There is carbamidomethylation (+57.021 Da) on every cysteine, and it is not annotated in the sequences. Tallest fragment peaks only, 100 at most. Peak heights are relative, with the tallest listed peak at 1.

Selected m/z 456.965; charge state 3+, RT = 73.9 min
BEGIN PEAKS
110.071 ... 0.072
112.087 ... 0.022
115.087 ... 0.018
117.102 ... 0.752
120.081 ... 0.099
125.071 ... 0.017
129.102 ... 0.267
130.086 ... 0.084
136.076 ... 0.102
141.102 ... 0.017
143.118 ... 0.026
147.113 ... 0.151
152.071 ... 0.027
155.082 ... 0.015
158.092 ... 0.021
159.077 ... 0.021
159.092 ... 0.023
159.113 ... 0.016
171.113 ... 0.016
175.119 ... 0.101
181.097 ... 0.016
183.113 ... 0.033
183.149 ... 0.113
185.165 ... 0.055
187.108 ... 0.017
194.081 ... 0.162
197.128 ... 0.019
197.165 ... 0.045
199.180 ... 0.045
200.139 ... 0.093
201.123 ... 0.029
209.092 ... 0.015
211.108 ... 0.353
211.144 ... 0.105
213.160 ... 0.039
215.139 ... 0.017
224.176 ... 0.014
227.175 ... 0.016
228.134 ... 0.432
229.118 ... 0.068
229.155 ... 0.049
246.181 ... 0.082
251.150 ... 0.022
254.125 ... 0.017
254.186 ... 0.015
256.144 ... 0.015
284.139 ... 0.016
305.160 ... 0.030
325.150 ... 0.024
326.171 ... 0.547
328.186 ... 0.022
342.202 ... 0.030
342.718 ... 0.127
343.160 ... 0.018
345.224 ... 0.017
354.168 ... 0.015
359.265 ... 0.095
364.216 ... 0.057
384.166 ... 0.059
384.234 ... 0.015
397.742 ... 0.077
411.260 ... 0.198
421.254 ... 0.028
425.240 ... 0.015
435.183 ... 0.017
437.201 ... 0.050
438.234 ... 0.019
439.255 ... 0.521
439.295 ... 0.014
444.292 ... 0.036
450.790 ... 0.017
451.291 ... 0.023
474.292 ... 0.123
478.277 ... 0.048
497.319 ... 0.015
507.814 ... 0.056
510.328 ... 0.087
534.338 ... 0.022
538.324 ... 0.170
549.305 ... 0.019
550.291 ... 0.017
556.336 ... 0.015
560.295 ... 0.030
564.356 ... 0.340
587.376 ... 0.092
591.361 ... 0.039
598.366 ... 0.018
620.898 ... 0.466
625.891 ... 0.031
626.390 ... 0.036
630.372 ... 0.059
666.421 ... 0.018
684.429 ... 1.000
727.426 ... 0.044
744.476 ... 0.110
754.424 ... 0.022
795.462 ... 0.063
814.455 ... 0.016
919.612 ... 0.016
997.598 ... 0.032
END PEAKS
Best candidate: KLINRPIIVFR
P(correct): 0.99
Also possible: nothing close
Mods: none
Theoretical neutral mass: 1367.8765 Da
Species: Bos taurus
Neutral mass: 1367.873 Da
Termini: one end was not made by the enzyme
Order not shown by the fragments: P6-I7, V9-F10
Ion assignments:
620.898	y(10)++
564.356	y(9)++
744.476	y(6)
175.119	y(1)
120.081	imm. F
507.814	y(8)++
997.598	y(8)-NH3
305.160	y(2)-NH3
421.254	y(3)
451.291	precursor-NH3+++
112.087	imm. R-NH3
534.338	y(4)
158.092	y(1)-NH3
450.790	y(7)++
224.176	b(2)-H2O

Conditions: The sample was prepared from Bos taurus. Digestion enzyme: trypsin. The measurements used Orbitrap Exploris 480 as the mass spectrometer and HCD for fragmentation.